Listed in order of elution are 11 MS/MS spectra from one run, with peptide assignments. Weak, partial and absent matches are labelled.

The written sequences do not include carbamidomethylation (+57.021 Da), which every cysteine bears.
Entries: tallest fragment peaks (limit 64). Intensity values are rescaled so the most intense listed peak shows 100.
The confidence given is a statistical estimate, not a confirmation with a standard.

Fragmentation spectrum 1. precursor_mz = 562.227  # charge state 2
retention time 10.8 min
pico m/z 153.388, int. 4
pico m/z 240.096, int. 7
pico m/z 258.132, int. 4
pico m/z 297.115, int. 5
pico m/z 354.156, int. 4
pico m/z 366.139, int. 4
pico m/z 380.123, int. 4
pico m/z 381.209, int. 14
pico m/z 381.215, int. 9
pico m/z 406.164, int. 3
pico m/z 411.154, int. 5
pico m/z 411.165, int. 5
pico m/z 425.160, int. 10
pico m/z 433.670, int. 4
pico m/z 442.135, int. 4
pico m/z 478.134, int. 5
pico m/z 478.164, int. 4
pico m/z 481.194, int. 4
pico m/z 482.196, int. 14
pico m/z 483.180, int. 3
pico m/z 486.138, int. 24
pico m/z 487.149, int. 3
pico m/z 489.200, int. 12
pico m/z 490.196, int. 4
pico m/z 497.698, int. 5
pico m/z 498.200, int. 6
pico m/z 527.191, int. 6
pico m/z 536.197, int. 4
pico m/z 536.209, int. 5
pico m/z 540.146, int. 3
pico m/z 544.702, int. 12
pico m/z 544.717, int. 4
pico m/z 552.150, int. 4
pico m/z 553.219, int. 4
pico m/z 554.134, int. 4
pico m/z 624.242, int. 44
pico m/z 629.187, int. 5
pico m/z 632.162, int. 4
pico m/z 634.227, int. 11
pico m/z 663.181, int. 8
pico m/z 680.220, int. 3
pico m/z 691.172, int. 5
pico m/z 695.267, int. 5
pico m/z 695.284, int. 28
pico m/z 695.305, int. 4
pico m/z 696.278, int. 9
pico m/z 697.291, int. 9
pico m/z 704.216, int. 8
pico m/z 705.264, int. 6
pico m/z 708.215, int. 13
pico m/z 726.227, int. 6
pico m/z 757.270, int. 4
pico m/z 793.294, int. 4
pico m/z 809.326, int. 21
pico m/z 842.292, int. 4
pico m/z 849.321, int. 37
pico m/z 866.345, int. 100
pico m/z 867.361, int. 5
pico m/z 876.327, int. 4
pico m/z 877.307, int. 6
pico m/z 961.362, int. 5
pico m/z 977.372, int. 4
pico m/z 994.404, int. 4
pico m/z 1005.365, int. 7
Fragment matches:
  381.215 y3 +YAK
  624.242 y4 +Y(+79.97)
  695.284 y5 +A
  809.326 y6 +N
  866.345 y7 +G
  433.670 y7²⁺
  994.404 y8 +Q
  497.698 y8²⁺
  849.321 y7-NH3
  425.160 y7-NH3²⁺
  977.372 y8-NH3
  489.200 y8-NH3²⁺
  240.096 b2-H2O
  297.115 b3-H2O
  411.165 b4-H2O
  482.196 b5-H2O
  483.180 b5-NH3
  726.227 b6-NH3
  553.219 p-H2O²⁺
  486.138 internal GNAY(+79.97)
  498.200 y8²⁺ M+1
First choice: EQGNAY(+79.97)YAK
Chance of being right: 0.90
Competing matches: EQGNAYY(+79.97)AK 0.10
These differ only in where the modification sits.

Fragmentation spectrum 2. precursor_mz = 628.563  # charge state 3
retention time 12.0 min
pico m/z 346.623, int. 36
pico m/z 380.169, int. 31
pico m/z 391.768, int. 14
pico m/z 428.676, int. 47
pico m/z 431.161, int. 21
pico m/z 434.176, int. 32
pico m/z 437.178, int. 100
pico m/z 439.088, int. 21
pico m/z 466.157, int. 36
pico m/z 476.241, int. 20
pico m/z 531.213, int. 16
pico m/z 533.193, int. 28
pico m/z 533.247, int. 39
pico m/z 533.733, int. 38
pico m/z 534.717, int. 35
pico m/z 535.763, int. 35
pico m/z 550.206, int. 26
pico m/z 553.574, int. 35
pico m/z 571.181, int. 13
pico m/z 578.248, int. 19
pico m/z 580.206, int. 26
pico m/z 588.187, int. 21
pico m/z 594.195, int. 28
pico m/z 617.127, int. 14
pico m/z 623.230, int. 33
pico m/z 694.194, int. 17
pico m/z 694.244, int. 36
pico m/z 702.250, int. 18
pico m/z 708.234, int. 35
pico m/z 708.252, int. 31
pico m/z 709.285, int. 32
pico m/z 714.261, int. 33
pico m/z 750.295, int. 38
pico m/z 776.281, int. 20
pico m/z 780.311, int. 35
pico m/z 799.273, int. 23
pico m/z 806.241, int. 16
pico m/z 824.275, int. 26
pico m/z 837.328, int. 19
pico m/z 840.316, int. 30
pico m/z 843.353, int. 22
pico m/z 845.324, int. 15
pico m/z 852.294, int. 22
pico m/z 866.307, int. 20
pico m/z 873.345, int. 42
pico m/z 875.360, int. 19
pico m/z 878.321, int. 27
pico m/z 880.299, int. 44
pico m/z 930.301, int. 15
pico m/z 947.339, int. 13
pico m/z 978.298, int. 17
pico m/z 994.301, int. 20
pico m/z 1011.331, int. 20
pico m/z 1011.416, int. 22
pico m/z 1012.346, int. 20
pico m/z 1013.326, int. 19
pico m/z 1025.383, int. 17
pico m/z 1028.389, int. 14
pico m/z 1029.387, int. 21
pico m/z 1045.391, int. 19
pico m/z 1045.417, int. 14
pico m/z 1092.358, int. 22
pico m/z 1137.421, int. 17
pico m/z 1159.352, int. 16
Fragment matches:
  476.241 y5
  873.345 y8 +PY(+79.97)G
  437.178 y8²⁺
  1045.391 y10 +GD
  840.316 y17²⁺
  594.195 b7
  708.252 b8 +N
  1011.331 b11 +MGD
  1028.389 y10-NH3
  580.206 y11-NH3²⁺
  994.301 b11-NH3
First choice: M(+15.99)GGGGAM(+15.99)NMGDPY(+79.97)GSGGQK
Chance of being right: 0.55
Competing matches: MGGGGAM(+15.99)NM(+15.99)GDPY(+79.97)GSGGQK 0.30; none of these 0.15
These differ only in where the modification sits.

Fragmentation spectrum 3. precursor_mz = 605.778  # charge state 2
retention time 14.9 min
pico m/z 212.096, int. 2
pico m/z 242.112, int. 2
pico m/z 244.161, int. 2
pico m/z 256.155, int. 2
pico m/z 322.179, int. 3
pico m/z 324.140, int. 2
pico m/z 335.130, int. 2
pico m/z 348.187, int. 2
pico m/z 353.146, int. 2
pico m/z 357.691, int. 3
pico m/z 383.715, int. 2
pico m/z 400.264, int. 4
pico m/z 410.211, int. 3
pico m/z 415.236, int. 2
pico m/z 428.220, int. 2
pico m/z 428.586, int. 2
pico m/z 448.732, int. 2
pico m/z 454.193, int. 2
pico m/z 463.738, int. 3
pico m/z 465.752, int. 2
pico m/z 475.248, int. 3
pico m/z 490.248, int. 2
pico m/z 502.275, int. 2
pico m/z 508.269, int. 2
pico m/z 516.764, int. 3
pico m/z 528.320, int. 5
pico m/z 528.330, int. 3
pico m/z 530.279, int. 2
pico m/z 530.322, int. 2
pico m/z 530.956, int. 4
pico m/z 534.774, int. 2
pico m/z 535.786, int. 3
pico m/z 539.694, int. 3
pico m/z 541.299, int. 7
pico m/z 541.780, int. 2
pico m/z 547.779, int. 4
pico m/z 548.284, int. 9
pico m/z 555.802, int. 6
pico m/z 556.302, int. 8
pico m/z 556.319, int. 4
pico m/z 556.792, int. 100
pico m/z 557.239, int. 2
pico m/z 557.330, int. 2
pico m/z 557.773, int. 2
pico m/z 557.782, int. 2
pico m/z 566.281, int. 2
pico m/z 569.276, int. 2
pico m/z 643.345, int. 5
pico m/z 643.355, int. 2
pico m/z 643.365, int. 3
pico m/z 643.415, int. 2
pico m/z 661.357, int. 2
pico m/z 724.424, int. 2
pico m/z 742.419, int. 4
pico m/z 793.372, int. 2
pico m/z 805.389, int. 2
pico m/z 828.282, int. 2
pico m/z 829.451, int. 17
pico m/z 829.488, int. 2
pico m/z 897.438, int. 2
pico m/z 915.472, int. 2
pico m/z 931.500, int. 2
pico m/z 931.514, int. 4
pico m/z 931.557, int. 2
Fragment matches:
  400.264 y3 +RPK
  528.330 y4 +Q
  643.355 y5 +D
  322.179 y5²⁺
  742.419 y6 +V
  829.451 y7 +S
  415.236 y7²⁺
  465.752 y8²⁺ +T
  724.424 y6-H2O
  556.792 p-H3PO4²⁺
First choice: (+42.01)-S(+79.97)ATSVDQRPK
Chance of being right: 0.98

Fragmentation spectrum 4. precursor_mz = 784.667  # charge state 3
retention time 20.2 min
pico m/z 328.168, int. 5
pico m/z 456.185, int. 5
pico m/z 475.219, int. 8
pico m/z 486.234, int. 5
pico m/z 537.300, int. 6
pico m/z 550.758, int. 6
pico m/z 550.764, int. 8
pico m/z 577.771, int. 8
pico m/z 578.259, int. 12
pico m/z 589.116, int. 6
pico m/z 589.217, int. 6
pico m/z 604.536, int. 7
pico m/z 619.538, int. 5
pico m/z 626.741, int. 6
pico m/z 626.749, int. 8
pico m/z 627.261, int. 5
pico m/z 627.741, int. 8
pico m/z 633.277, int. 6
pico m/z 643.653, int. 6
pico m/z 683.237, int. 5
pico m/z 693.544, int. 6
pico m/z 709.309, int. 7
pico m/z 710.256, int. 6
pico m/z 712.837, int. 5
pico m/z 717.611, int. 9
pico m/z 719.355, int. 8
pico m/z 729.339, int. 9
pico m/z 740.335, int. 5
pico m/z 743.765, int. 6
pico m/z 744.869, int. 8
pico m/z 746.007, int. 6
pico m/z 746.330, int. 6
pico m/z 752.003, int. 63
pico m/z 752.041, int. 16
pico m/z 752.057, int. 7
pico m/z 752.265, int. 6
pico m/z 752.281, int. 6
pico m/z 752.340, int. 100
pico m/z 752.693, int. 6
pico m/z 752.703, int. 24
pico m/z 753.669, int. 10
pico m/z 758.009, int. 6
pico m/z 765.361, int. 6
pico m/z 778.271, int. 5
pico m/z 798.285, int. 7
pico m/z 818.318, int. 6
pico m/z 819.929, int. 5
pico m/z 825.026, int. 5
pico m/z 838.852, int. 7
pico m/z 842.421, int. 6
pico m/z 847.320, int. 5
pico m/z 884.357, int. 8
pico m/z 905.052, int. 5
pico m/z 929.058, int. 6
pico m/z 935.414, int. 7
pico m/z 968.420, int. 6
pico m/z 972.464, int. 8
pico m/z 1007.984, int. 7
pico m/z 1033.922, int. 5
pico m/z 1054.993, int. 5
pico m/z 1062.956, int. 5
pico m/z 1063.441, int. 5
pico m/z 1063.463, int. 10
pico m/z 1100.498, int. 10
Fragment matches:
  710.256 y6
  626.749 y11²⁺
  884.357 y16²⁺
  729.339 b7
  842.421 b8 +L
  486.234 b9²⁺ +E
  1100.498 b10 +E
  550.758 b10²⁺
  475.219 y5-H3PO4
  847.320 y15-NH3²⁺
  752.003 p-H3PO4³⁺
First choice: ARPMEGSLEEPQETSHS(+79.97)GSDK
Chance of being right: 0.45
Competing matches: ARPMEGSLEEPQETSHSGS(+79.97)DK 0.35; ARPMEGSLEEPQETS(+79.97)HSGSDK 0.05; none of these 0.15
These differ only in where the modification sits.

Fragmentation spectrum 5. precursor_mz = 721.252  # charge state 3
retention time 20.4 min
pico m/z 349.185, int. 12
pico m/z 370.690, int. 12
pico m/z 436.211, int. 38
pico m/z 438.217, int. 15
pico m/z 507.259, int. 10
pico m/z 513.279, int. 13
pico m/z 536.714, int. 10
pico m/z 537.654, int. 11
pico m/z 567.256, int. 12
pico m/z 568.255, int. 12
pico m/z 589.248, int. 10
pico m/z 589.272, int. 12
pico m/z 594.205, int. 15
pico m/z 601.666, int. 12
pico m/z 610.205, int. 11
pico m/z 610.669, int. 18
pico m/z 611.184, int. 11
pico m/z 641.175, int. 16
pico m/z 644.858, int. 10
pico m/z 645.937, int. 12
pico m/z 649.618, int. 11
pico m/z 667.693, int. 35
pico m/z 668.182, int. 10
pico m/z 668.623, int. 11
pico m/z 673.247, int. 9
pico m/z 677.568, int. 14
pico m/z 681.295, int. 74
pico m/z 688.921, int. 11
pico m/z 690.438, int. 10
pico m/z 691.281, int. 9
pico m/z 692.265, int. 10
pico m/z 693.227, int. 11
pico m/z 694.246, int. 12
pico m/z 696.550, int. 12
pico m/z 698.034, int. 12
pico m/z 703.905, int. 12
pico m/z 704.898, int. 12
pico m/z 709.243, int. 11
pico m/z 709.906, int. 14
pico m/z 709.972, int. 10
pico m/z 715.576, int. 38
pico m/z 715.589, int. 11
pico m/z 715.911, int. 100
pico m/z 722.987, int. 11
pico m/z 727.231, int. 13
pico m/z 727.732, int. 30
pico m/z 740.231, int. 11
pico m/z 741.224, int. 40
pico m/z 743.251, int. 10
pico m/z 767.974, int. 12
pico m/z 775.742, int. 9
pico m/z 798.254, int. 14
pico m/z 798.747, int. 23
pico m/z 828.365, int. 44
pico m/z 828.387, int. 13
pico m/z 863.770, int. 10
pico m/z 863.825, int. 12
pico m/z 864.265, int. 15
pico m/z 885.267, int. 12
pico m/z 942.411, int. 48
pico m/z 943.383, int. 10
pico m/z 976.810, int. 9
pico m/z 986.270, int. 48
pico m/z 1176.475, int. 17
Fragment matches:
  349.185 y3 +SSR
  436.211 y4 +S
  567.256 y5 +M
  681.295 y6 +N
  828.365 y7 +F
  942.411 y8 +N
  1176.475 y10 +SM(+15.99)
  743.251 b8
  986.270 b9 +Y(+79.97)
  610.669 b11²⁺ +SM(+15.99)
  667.693 b12²⁺ +N
  741.224 b13²⁺ +F
  798.254 b14²⁺ +N
  863.770 b15²⁺ +M
  536.714 y9-NH3²⁺
  611.184 b6-H2O
  601.666 b11-H2O²⁺
  715.576 p-NH3³⁺
  864.265 b15²⁺ M+1
First choice: GGHM(+15.99)DDGGY(+79.97)SM(+15.99)NFNMSSSR
Chance of being right: 0.90

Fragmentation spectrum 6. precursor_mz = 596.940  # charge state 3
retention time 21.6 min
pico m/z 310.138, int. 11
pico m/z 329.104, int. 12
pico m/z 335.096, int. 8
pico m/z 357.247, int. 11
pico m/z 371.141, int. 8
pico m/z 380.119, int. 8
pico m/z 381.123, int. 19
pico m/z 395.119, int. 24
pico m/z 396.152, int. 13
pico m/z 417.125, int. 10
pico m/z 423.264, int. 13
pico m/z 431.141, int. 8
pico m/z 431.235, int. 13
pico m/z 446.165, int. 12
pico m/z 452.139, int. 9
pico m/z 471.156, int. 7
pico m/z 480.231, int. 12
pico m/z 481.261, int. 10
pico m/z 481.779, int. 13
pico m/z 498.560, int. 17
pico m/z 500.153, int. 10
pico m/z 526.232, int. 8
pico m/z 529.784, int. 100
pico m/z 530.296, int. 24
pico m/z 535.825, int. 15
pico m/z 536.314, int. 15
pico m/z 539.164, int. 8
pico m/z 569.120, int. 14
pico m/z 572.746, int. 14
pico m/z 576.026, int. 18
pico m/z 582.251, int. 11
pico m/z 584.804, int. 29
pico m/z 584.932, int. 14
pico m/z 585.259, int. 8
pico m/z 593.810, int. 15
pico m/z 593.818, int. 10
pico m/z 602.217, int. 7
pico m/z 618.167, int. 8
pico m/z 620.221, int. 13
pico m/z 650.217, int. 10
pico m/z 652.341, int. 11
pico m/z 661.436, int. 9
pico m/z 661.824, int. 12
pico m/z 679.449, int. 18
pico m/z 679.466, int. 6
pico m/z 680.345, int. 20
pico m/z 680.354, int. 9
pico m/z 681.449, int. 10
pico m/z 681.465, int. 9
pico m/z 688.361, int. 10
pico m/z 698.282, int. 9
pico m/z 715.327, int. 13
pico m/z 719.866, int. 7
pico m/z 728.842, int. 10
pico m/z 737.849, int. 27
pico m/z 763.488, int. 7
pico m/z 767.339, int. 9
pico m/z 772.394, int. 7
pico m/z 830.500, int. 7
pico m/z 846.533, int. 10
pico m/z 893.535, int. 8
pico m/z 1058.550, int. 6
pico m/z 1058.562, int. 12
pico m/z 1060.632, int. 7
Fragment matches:
  357.247 y3 +PLK
  679.449 y6 +PPK
  481.261 y8²⁺ +TT(+79.97)
  1058.562 y9 +P
  529.784 y9²⁺
  593.818 y10²⁺ +Q
  431.141 b4
  584.804 y10-H2O²⁺
  688.361 y13-H3PO4²⁺
  728.842 y13-NH3²⁺
  380.119 internal PTT(+79.97)
  417.125 internal EDGD
First choice: EGEDGDQPTT(+79.97)PPKPLK
Chance of being right: 0.70
Competing matches: EGEDGDQPT(+79.97)TPPKPLK 0.20
These differ only in where the modification sits.

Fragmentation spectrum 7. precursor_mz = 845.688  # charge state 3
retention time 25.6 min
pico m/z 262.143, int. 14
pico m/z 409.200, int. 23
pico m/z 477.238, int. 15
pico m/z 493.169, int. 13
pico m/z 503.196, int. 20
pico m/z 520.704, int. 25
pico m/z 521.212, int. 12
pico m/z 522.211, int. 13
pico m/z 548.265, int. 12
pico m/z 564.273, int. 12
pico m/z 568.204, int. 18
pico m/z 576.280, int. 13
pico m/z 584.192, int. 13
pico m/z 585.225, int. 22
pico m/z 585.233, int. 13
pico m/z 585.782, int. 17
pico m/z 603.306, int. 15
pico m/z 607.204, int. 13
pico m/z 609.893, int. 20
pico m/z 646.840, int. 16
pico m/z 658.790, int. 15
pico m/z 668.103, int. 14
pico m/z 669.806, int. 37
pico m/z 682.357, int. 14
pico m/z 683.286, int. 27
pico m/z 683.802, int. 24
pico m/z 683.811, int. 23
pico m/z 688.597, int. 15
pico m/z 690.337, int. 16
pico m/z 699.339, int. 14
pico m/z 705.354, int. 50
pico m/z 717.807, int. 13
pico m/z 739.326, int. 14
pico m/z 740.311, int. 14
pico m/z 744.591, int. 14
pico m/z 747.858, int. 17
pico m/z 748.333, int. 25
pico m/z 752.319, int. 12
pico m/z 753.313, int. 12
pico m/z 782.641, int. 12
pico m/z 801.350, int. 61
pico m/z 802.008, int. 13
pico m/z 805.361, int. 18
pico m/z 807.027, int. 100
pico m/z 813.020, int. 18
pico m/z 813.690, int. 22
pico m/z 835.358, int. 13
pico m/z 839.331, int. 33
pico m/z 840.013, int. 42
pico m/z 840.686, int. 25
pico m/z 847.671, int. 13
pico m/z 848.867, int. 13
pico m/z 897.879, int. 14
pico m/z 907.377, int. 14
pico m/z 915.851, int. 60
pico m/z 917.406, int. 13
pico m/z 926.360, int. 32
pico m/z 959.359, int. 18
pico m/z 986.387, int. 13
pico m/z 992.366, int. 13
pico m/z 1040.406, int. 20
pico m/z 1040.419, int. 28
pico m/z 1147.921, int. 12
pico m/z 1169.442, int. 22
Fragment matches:
  477.238 y4
  564.273 y5 +S
  839.331 y7 +DC
  926.360 y8 +S
  1040.406 y9 +N
  520.704 y9²⁺
  1169.442 y10 +E
  585.225 y10²⁺
  683.286 y12²⁺ +PV
  915.851 y17²⁺
  959.359 y18²⁺ +S
  705.354 b6
  683.802 b13²⁺
  748.333 b14²⁺ +E
  805.361 b15²⁺ +N
  848.867 b16²⁺ +S
  986.387 b18²⁺ +DC
  717.807 y13-H3PO4²⁺
  699.339 b14-H3PO4²⁺
  739.326 b14-H2O²⁺
  897.879 b17-NH3²⁺
  813.020 p-H3PO4³⁺
  840.013 p-NH3³⁺
  493.169 internal S(+79.97)PVE
First choice: KLDFNSPGGSS(+79.97)PVENSDCSTNSR
Chance of being right: 0.65
Competing matches: KLDFNSPGGS(+79.97)SPVENSDCSTNSR 0.20
These differ only in where the modification sits.

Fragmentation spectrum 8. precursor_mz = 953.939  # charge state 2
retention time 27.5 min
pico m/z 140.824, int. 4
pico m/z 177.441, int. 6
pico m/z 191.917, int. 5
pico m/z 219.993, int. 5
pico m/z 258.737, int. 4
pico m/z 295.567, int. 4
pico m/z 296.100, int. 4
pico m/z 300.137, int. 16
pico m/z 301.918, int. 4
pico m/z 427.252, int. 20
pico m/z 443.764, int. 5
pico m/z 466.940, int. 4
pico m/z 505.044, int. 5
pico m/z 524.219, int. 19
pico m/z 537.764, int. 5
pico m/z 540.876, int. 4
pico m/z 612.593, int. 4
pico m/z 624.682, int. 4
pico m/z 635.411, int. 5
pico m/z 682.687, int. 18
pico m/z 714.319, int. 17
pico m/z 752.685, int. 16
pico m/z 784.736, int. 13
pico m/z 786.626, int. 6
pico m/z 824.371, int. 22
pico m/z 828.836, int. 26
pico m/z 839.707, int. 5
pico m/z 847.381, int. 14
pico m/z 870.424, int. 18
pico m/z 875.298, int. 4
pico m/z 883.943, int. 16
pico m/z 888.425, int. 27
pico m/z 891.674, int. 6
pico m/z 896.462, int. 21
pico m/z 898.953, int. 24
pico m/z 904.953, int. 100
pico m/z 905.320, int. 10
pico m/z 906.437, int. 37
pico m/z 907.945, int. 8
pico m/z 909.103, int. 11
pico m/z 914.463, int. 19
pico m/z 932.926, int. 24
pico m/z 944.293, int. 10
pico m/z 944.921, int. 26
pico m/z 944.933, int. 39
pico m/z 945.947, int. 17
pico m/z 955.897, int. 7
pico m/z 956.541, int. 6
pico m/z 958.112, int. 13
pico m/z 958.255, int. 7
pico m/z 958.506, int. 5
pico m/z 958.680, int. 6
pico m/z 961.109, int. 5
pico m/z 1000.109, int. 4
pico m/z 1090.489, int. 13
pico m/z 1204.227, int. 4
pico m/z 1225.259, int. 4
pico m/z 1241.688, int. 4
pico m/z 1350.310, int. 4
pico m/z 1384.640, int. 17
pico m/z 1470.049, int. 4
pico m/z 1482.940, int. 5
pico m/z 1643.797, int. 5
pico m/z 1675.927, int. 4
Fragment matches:
  888.425 y8
  524.219 b4
  847.381 b7 +PPE
  1090.489 b10 +TAA
  870.424 y8-H2O
  904.953 p-H3PO4²⁺
  944.933 p-H2O²⁺
First choice: VTRS(+79.97)PPETAAPVEDMAR
Chance of being right: 0.75
Competing matches: VT(+79.97)RSPPETAAPVEDMAR 0.10; none of these 0.15
These differ only in where the modification sits.

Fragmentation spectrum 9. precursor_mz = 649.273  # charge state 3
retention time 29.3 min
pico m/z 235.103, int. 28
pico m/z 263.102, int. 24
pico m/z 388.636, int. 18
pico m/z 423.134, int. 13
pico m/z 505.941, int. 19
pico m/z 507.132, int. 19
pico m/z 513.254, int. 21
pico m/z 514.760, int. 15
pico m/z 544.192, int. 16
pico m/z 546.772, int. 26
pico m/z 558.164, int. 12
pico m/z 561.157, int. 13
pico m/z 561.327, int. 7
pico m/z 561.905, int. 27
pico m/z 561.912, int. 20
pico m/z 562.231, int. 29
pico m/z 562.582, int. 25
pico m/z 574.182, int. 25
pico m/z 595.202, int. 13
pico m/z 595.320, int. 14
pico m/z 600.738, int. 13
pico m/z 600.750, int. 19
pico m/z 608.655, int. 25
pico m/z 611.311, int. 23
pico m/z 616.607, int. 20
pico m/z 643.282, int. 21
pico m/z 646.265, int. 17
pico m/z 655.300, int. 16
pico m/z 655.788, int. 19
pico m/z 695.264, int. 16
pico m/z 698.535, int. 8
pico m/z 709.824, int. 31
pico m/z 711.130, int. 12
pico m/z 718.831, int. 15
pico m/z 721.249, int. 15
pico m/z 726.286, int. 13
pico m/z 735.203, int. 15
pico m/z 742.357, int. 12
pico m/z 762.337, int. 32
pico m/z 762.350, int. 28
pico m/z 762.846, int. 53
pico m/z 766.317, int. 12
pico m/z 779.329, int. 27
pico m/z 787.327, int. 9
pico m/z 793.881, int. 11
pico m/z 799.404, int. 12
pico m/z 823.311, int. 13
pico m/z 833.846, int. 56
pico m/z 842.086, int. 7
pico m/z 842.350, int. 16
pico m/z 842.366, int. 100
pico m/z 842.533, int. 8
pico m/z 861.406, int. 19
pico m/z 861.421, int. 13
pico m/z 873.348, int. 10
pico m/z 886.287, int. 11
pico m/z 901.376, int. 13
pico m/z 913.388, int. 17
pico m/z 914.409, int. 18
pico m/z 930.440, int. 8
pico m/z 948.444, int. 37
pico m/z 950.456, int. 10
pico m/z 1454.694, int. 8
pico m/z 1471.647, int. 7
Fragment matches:
  861.406 y6
  948.444 y7 +S
  718.831 y11²⁺
  762.350 y12²⁺ +S
  842.366 y13²⁺ +C
  561.912 y13³⁺
  263.102 b2 +DF
  423.134 b3 +C
  742.357 y5-H2O
  930.440 y7-H2O
  709.824 y11-H2O²⁺
  833.846 y13-NH3²⁺
  616.607 p-H3PO4³⁺
  643.282 p-H2O³⁺
  561.157 internal STY(+79.97)E
First choice: DFCSQSCLSTY(+79.97)ELKK
Chance of being right: 0.90

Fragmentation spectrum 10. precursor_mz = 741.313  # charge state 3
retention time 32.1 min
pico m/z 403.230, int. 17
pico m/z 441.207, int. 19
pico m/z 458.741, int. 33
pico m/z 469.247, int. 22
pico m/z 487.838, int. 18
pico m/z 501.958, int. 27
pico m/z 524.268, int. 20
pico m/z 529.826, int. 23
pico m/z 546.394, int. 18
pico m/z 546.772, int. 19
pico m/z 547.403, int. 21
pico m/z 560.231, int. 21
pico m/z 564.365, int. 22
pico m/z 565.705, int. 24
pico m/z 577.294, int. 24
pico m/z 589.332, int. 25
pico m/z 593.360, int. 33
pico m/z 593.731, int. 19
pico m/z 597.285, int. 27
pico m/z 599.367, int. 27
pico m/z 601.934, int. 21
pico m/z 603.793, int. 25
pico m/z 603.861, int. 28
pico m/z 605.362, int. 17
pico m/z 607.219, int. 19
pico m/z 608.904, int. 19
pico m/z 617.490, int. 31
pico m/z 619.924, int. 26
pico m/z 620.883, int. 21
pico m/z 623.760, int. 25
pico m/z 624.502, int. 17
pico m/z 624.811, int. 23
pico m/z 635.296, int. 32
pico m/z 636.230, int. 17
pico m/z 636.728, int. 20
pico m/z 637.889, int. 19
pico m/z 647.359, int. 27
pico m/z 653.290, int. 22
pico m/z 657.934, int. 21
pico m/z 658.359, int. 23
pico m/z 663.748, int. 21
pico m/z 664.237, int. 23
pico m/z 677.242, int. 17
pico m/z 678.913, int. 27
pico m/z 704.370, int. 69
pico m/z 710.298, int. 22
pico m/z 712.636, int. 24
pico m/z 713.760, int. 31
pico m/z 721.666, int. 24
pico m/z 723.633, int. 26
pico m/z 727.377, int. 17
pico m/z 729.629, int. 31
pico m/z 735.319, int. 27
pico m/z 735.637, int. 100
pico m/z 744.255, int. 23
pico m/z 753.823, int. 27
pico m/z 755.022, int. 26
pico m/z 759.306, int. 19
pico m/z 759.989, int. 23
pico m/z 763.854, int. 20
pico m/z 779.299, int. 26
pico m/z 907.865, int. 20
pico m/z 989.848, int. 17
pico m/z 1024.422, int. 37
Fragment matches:
  403.230 y3 +VER
  647.359 y5 +PF
  704.370 y6 +G
  546.772 y10²⁺
  603.793 y11²⁺ +N
  565.705 b9²⁺
  1024.422 b18²⁺
  458.741 y8-H2O²⁺
  607.219 b10-H2O²⁺
  636.230 b11-NH3²⁺
  779.299 b14-H2O²⁺
  735.319 p-H2O³⁺
  735.637 p-NH3³⁺
  636.728 b11-NH3²⁺ M+1
First choice: SSSSY(+79.97)HTWNTGTEGPFVER
Chance of being right: 0.60
Competing matches: SSSS(+79.97)YHTWNTGTEGPFVER 0.05; SSSSYHT(+79.97)WNTGTEGPFVER 0.05; SSS(+79.97)SYHTWNTGTEGPFVER 0.05; none of these 0.25
These differ only in where the modification sits.

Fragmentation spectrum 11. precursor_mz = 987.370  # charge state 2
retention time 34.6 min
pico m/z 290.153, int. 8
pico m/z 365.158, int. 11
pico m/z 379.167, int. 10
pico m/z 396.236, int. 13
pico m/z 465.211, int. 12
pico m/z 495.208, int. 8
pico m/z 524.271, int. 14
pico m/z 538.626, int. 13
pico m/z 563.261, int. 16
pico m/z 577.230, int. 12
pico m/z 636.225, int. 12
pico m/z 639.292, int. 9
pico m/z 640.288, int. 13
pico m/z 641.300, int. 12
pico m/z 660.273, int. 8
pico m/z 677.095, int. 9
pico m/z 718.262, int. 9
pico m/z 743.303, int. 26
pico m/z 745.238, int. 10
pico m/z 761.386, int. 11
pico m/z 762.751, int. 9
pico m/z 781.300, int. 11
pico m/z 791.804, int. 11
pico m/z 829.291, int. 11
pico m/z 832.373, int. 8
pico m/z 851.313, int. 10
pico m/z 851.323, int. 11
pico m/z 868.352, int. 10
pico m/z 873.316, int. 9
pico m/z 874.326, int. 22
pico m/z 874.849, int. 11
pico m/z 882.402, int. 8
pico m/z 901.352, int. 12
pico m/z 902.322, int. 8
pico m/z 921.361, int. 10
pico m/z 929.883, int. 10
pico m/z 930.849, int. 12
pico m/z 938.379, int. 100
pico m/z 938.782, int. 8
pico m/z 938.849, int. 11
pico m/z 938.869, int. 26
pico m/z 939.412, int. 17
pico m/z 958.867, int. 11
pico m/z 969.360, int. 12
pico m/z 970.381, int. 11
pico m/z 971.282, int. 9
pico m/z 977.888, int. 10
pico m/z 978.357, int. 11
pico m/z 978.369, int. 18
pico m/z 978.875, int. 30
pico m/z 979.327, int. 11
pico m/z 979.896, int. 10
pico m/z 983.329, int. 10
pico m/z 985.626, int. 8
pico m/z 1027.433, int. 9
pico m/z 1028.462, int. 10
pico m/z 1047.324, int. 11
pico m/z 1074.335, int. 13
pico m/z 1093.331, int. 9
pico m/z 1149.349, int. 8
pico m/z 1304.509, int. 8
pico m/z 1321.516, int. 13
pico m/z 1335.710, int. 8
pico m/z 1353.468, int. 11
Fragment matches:
  524.271 y4
  639.292 y5 +D
  882.402 y7 +GW
  1321.516 y11
  791.804 y13²⁺ +TC
  873.316 y14²⁺ +Y
  958.867 y17²⁺ +GGG
  781.300 b8
  1149.349 b12
  1304.509 y11-NH3
  921.361 y16-H2O²⁺
  1074.335 b11-H2O
  938.379 p-H3PO4²⁺
  978.369 p-H2O²⁺
  978.875 p-NH3²⁺
First choice: GGGGYTCQS(+79.97)GSGWDEFTK
Chance of being right: 0.50
Competing matches: GGGGYTCQSGS(+79.97)GWDEFTK 0.50
These differ only in where the modification sits.

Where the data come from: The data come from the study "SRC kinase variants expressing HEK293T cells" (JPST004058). Source organism: Homo sapiens. Sample conditions: strain: HEK293T; material: cell lysate; extract: TiO2 phosphopeptide enrichment. Proteins were digested with trypsin.